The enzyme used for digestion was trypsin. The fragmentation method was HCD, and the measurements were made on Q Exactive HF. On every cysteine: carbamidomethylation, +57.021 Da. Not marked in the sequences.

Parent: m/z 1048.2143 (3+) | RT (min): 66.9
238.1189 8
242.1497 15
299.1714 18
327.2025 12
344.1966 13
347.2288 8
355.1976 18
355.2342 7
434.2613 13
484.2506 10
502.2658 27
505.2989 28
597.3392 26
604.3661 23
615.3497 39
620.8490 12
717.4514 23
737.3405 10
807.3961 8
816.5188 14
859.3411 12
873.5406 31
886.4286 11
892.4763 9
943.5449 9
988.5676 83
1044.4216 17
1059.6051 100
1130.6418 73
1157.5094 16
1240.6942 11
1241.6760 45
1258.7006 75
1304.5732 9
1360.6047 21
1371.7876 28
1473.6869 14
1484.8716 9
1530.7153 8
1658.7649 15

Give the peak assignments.
347.2288	y3 +SLK
434.2613	y4 +S
505.2989	y5 +A
604.3661	y6 +V
717.4514	y7 +I
816.5188	y8 +V
873.5406	y9 +G
988.5676	y10 +N[Deamidated]
1059.6051	y11 +A
1130.6418	y12 +A
1258.7006	y13 +Q
1371.7876	y14 +I
1484.8716	y15 +L
355.1976	b4
502.2658	b5 +F
615.3497	b6 +I
1360.6047	b14
1473.6869	b15 +I
1530.7153	b16 +G
1658.7649	b17 +Q
1240.6942	y13-H2O
1241.6760	y13-NH3
620.8490	y13-H2O++
238.1189	b3-H2O
484.2506	b5-H2O
597.3392	b6-H2O
327.2025	a4
242.1497	internal-QL
299.1714	internal-IGQ
344.1966	internal-PVF
355.2342	internal-QLI

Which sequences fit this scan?
GTPVFIGSGADEDNIGQLIQAAN[Deamidated]GVIVASSLK
Chance of being right: 99%

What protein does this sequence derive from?
Photosystem I biogenesis protein BtpA (btpA, P72966), residues 210 to 241.